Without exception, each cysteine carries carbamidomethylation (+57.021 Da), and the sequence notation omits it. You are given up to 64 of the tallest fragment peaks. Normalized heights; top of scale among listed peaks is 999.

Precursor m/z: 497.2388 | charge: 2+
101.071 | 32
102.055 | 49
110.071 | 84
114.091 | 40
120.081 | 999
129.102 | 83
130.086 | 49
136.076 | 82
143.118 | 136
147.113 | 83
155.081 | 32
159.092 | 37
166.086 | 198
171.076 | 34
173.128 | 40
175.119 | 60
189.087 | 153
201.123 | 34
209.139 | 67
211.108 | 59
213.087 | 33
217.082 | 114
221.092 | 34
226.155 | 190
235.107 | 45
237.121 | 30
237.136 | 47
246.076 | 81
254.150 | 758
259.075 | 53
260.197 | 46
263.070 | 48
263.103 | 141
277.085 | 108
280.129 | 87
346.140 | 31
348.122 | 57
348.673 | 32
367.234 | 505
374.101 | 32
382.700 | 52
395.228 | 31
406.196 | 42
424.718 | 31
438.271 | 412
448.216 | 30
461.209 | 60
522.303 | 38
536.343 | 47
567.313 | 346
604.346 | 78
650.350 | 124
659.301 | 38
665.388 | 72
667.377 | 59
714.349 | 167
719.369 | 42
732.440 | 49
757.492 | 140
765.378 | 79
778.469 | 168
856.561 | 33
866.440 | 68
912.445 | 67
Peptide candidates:
1) [Delta:H(2)C(2)]-VQLAEM[Oxidation]NF (90%)
PTMs: an acetaldehyde adduct on the N-terminus and oxidation on M6 | Calculated mass: 992.4637 Da | Precursor mass error: -0.7 ppm | Protein: Cytochrome f (petA, Q3C1I8) | Measured neutral mass: 992.463 Da
Peak labels:
166.086 y1 +F
280.129 y2 +N
254.150 b2 +[Delta:H(2)C(2)]-VQ
367.234 b3 +L
438.271 b4 +A
567.313 b5 +E
714.349 b6 +M[Oxidation]
263.103 y2-NH3
237.121 b2-NH3
650.350 b6-CH4SO
226.155 a2
259.075 internal EM[Oxidation]-H2O
277.085 internal EM[Oxidation]
348.122 internal AEM[Oxidation]
461.209 internal LAEM[Oxidation]
101.071 immonium Q
102.055 immonium E
120.081 immonium F

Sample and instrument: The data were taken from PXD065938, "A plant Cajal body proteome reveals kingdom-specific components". The sample material stems from Nicotiana benthamiana. The sample: material: leaf nuclear fractions and isolated Cajal bodies; extract: fluorescence-activated sorted nuclei and particles, crosslink reversed; method: label-free, Orbitrap Exploris 480, top20 HCD; pooled peak list. Proteins were cut into peptides with trypsin. Processing: isotope clusters collapsed and converted to charge 1; other peaks left as measured.